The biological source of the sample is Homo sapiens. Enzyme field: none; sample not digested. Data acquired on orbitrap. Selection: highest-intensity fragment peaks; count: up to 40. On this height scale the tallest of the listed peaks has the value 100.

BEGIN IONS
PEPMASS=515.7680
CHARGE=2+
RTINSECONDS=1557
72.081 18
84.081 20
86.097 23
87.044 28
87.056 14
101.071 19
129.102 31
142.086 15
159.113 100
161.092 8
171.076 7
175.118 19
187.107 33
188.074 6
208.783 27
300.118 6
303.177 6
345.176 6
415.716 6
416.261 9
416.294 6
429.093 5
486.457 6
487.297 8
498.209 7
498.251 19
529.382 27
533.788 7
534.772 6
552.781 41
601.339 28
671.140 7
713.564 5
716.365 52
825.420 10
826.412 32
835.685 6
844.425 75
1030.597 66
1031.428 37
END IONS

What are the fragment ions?
175.12 = y_1 +R; 303.18 = y_2 +Q; 416.26 = y_3 +L; 487.30 = y_4 +A; 601.34 = y_5 +N; 716.37 = y_6 +D; 844.43 = y_7 +Q; 187.11 = b_2 +SV; 826.41 = y_7-H2O; 159.11 = a_2; 72.08 = imm V; 86.10 = imm L/I; 87.06 = imm N; 101.07 = imm Q

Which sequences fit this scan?
1. SVQDNALQR (prob. 99%)

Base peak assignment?
Ion a_2 is the peak at m/z 159.113: the first 2 residues (SV), charge 1+, minus CO.